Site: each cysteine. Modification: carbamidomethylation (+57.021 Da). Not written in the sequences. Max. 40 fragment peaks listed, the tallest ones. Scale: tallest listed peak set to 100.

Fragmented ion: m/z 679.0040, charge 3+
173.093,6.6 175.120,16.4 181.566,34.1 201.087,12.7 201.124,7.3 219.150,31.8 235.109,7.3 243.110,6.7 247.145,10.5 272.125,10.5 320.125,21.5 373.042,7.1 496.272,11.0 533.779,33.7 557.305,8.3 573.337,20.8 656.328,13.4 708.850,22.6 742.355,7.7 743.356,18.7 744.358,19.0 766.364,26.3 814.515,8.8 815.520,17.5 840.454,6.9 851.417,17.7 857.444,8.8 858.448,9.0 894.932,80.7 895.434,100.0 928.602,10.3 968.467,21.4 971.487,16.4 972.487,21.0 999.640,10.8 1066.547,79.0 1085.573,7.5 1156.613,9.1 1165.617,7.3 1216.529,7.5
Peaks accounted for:
- 175.12: y1
- 219.15: a2
- 247.15: b2
- 496.27: y8++
- 573.34: y5
- 708.85: y11++
- 851.42: y13++
- 894.93: y14++
- 895.43: y14++ 13C
- 968.47: y15++
Putative peptide: VFSK[Acetyl]DFYDRFDTPLSR
Match probability: 0.99
PTMs: acetylation on K4
Elemental formula: C94H135N23O28
Mass error: +2.7 ppm
Share of listed intensity explained: 42%
Bond coverage: 7 of 15
Stretches of unproven order: K4-D5, F6-D8, R9-D11, T12-S15

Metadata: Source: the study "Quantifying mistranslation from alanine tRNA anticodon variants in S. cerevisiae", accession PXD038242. Sample organism: Saccharomyces cerevisiae. The sample: material: cells; medium: medium lacking leucine and uracil. Protease: trypsin. The instrument was Orbitrap Eclipse, and the fragmentation method was HCD.